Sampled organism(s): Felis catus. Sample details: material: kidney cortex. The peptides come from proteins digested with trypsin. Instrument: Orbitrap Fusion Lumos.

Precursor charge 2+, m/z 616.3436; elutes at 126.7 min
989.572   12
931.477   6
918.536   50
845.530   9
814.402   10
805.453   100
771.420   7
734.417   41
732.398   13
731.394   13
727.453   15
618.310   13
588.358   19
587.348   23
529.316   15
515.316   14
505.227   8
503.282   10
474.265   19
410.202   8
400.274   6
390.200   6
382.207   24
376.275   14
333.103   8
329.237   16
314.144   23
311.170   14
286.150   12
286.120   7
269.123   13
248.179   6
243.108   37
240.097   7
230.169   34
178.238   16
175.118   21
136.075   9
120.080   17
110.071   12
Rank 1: AGNALAFLGLER
Posterior probability: 0.99
Next best: none
PTMs: none; Calculated mass: 1230.6721 Da; Precursor mass error: +0.5 ppm; Backbone bonds with an ion: 7 of 11; Taxon: Felis catus; Neutral mass: 1230.673 Da; Order not shown by the fragments: A1-N3, G9-E11
Annotated peaks:
  120.080 imm F
  175.118 y1
  243.108 b3
  286.150 y2-H2O
  314.144 b4
  410.202 b5-NH3
  474.265 y4
  587.348 y5
  734.417 y6
  805.453 y7
  918.536 y8
  989.572 y9